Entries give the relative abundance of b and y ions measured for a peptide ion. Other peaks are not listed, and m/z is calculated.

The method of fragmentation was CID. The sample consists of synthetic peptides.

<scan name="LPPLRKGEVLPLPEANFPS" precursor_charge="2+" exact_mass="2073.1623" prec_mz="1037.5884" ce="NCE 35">
<mz>308.197 350.171 421.281 464.214 495.808 535.251 552.350 577.382 600.877 657.419 664.294 705.477 749.401 761.346 762.498 770.466 805.985 827.452 863.007 874.430 891.541 932.520 936.541 971.483 981.046 985.067 990.609 1084.567 1103.693 1183.636 1200.746 1312.678 1313.830 1369.700 1410.883 1497.795 1539.926 1610.963 1653.896 1725.006 1766.980 1864.033 1872.074</mz>
<relInt>1 1 1 1 1 1 1 4 1 1 1 5 1 24 8 6 5 1 12 3 9 17 100 32 25 9 23 12 68 2 5 1 54 2 1 3 6 3 1 3 3 4 2</relInt>
<label>"b3" "y3" "b4" "y4" "b9^2" "y5" "b10^2" "b5" "b11^2" "b12^2" "y6" "b6" "y14^2" "y7" "b7" "b14^2" "b15^2" "y15^2" "b16^2" "y8" "b8" "y17^2" "b17^2" "y9" "y18^2" "b18^2" "b9" "y10" "b10" "y11" "b11" "y12" "b12" "y13" "b13" "y14" "b14" "b15" "y15" "b16" "y16" "y17" "b17"</label>
</scan>

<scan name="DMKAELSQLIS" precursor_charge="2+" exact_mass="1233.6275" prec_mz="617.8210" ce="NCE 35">
<mz>219.134 247.075 288.128 332.218 375.170 388.186 446.207 452.216 460.277 508.758 547.309 560.308 565.300 575.249 660.393 688.333 775.365 789.435 860.472 903.424 988.567 1016.508 1119.608 1129.592</mz>
<relInt>7 1 1 2 9 3 5 5 8 41 22 18 100 18 9 21 16 7 6 9 4 34 1 2</relInt>
<label>"y2" "b2" "b5^2" "y3" "b3" "b7^2" "b4" "b8^2" "y4" "b9^2" "y5" "y10^2" "b10^2" "b5" "y6" "b6" "b7" "y7" "y8" "b8" "y9" "b9" "y10" "b10"</label>
</scan>

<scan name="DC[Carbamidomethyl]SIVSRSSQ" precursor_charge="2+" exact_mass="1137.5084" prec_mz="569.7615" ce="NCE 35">
<mz>234.108 276.065 321.140 332.175 363.097 409.695 432.233 453.211 476.181 477.242 496.727 512.248 564.274 575.249 662.281 663.342 776.426 818.383 863.458 905.415 992.447</mz>
<relInt>6 14 6 1 9 1 1 1 16 19 2 5 39 2 7 100 16 20 36 16 33</relInt>
<label>"y2" "b2" "y3" "y6^2" "b3" "b7^2" "y8^2" "b8^2" "b4" "y4" "b9^2" "y9^2" "y5" "b5" "b6" "y6" "y7" "b7" "y8" "b8" "b9"</label>
</scan>

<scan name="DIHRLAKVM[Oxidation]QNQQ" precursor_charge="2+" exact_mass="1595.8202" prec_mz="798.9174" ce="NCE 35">
<mz>229.118 275.135 366.177 389.178 417.751 446.221 467.285 517.237 522.278 538.282 604.832 616.332 635.362 661.854 664.272 684.862 706.399 725.883 741.404 763.340</mz>
<relInt>1 3 5 7 1 1 1 5 15 3 4 5 21 17 41 21 69 100 91 25</relInt>
<label>"b2" "y2" "b3" "y3" "b7^2" "y7^2" "b8^2" "y4" "b4" "y9^2" "b10^2" "y10^2" "b5" "b11^2" "y5" "y11^2" "b6" "b12^2" "y12^2" "y6"</label>
</scan>

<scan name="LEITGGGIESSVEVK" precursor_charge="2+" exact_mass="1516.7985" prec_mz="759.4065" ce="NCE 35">
<mz>243.134 246.181 356.218 375.224 389.203 445.745 457.266 474.256 474.292 514.287 531.277 561.324 571.309 628.330 648.356 702.864 741.414 777.399 870.457 890.483 947.504 957.489 1004.526 1044.521 1061.547 1143.589 1162.595 1272.632 1275.679 1371.700 1404.722</mz>
<relInt>22 6 13 10 1 1 14 7 7 8 2 14 7 14 32 3 37 66 14 19 32 6 49 4 100 9 89 12 23 13 1</relInt>
<label>"b2" "y2" "b3" "y3" "y7^2" "y8^2" "b4" "y9^2" "y4" "b5" "y11^2" "y5" "b6" "b7" "y6" "y14^2" "b8" "y7" "b9" "y8" "y9" "b10" "y10" "b11" "y11" "b12" "y12" "b13" "y13" "b14" "y14"</label>
</scan>

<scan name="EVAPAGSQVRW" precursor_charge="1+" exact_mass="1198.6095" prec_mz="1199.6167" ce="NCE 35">
<mz>361.198 460.267 468.245 525.267 588.325 612.299 675.357 732.379 740.357 803.416 839.426 900.469 971.506 995.527 1070.574</mz>
<relInt>2 3 1 1 2 1 3 6 3 3 6 20 10 73 100</relInt>
<label>"y2" "y3" "b5" "b6" "y4" "b7" "y5" "y6" "b8" "y7" "b9" "y8" "y9" "b10" "y10"</label>
</scan>

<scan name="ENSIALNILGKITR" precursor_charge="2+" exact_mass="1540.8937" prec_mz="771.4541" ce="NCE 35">
<mz>244.093 276.167 331.125 389.251 444.209 457.793 514.335 515.246 517.346 549.853 574.367 577.332 606.395 628.330 649.911 687.451 706.933 742.373 800.535 855.457 914.578 968.541 1025.563 1027.662 1098.699 1153.658 1211.783 1266.742 1298.815 1367.789</mz>
<relInt>3 8 6 20 2 2 4 5 14 19 65 2 16 6 21 62 43 9 29 10 91 6 2 68 100 3 7 7 3 5</relInt>
<label>"b2" "y2" "b3" "y3" "b4" "y8^2" "y9^2" "b5" "y4" "y10^2" "y5" "b11^2" "y11^2" "b6" "y12^2" "y6" "y13^2" "b7" "y7" "b8" "y8" "b9" "b10" "y9" "y10" "b11" "y11" "b12" "y12" "b13"</label>
</scan>